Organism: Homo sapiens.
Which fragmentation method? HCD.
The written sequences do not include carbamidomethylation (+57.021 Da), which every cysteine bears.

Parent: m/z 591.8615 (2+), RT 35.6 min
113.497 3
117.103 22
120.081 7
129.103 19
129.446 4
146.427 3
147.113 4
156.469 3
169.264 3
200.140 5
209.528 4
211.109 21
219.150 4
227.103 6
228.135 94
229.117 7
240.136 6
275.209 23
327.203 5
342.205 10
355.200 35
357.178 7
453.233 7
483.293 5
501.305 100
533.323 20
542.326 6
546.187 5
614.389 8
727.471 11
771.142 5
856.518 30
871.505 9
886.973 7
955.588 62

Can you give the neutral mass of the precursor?
Neutral mass = 2 × (m/z − 1.00728) = 1181.708 Da.

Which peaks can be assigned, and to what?
147.11 is y1 +K, 275.21 is y2 +K, 501.31 is y4 +PE, 614.39 is y5 +I, 727.47 is y6 +L, 856.52 is y7 +E, 955.59 is y8 +V, 542.33 is y9++ +Q, 228.14 is b2 +VQ, 327.20 is b3 +V, 129.10 is y1-H2O, 483.29 is y4-H2O, 533.32 is y9-H2O++, 211.11 is b2-NH3, 200.14 is a2, 227.10 is int PE, 229.12 is int VE, 342.21 is int VEL, 355.20 is int PEK, 357.18 is int QVE

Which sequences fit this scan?
VQVELIPEKK (very high, 99%)